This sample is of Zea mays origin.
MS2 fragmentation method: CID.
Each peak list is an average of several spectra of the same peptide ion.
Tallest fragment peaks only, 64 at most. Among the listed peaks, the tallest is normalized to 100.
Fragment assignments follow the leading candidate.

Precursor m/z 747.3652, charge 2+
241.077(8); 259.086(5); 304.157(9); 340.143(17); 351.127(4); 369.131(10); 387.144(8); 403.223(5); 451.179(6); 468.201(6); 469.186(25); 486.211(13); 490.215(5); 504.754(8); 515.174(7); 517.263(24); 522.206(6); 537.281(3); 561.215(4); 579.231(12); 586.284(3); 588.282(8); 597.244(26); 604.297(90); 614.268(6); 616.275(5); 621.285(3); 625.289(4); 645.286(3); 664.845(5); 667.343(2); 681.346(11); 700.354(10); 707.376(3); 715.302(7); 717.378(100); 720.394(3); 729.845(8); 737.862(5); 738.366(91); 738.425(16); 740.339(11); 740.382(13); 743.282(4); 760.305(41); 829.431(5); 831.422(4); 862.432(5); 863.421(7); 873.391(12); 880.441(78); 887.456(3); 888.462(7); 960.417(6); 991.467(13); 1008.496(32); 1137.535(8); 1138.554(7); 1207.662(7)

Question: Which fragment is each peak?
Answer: 304.157 y2, 403.223 y3, 517.263 y4, 604.297 y5, 717.378 y6, 880.441 y7, 1008.496 y8, 504.754 y8 2+, 1137.535 y9, 486.211 b4, 614.268 b5, 586.284 y5-H2O, 700.354 y6-NH3, 862.432 y7-H2O, 863.421 y7-NH3, 991.467 y8-NH3, 340.143 b3-NH3, 468.201 b4-H2O, 469.186 b4-NH3, 597.244 b5-NH3, 760.305 b6-NH3, 873.391 b7-NH3, 960.417 b8-NH3, 241.077 internal EE-H2O, 259.086 internal EE, 369.131 internal EEQ-H2O, 387.144 internal EEQ, 1138.554 y9 isotope

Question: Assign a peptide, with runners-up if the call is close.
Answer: QVEEQYLSNVER [high, 99%]